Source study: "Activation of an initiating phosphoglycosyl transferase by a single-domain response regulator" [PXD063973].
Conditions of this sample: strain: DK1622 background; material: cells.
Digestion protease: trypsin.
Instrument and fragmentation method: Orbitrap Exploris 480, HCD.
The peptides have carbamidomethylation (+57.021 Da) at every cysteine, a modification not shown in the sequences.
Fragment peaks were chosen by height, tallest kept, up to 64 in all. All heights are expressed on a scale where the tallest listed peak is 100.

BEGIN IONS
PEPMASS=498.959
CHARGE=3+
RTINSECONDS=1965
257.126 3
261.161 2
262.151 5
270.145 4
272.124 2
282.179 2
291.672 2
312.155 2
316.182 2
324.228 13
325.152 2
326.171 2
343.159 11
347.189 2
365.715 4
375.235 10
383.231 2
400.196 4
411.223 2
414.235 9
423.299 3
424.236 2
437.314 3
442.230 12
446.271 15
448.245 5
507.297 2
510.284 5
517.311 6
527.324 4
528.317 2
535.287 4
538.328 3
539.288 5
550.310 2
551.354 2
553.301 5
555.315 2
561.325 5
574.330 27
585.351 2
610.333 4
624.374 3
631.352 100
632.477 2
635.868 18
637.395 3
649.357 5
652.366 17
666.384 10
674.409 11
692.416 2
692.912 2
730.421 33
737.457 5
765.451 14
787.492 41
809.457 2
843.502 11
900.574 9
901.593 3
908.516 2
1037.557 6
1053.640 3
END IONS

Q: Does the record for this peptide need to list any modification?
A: None to report.

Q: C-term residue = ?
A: R (arginine).

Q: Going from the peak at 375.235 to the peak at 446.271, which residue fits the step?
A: The gap equals 71.036 and corresponds to alanine (A), which has a residue mass of 71.037.

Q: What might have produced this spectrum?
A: AGVDVPILVGGAALSR [99%]

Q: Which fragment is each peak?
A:
257.13  internal GGAA
262.15  y2
272.12  internal GVD
312.16  internal DVP
316.18  y7^2
324.23  internal PIL
325.15  b4-H2O
343.16  b4
365.72  y8^2
375.24  y3
411.22  internal VDVP
414.24  a5
423.30  internal VPIL
442.23  b5
446.27  y4
517.31  y5
527.32  y11^2
539.29  b6
574.33  y6
624.37  a7
631.35  y7
652.37  b7
730.42  y8
737.46  a8
765.45  b8
843.50  y9
1053.64  y11

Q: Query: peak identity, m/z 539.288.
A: m/z 539.288 is assigned as b6, that is, the first 6 residues (AGVDVP), charge 1+.